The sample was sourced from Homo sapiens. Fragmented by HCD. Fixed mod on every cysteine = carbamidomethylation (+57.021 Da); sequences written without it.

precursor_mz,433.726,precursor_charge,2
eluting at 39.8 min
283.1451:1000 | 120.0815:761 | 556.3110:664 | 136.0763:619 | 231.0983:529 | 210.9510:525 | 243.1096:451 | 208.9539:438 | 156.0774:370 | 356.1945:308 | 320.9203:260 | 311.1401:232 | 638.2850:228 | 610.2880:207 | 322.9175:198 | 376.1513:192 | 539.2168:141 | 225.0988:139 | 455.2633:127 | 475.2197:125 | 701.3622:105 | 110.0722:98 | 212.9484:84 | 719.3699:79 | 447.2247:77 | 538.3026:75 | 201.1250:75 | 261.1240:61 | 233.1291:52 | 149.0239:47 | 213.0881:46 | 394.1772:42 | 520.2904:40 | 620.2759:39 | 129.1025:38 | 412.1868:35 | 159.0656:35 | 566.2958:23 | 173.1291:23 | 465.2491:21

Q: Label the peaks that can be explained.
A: 156.0774: y1 +H; 243.1096: y2 +S; 356.1945: y3 +I; 455.2633: y4 +V; 556.3110: y5 +T; 719.3699: y6 +Y; 311.1401: b2 +FY; 412.1868: b3 +T; 225.0988: y2-H2O; 538.3026: y5-H2O; 701.3622: y6-H2O; 394.1772: b3-H2O; 283.1451: a2; 173.1291: int TV-CO; 201.1250: int TV; 110.0722: immonium H; 120.0815: immonium F; 136.0763: immonium Y

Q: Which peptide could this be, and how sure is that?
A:
1. FYTVISH (99%)

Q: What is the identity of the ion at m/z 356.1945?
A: m/z 356.1945 is assigned as y3, that is, the last 3 residues (ISH), charge 1+.

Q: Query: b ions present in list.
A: b2 and b3.

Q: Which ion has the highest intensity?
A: m/z 283.1451 represents a2, namely the first 2 residues (FY), charge 1+, minus CO.

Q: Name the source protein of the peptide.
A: Neuronal vesicle trafficking-associated protein 2 (NSG2, Q9Y328), residues 132 to 138.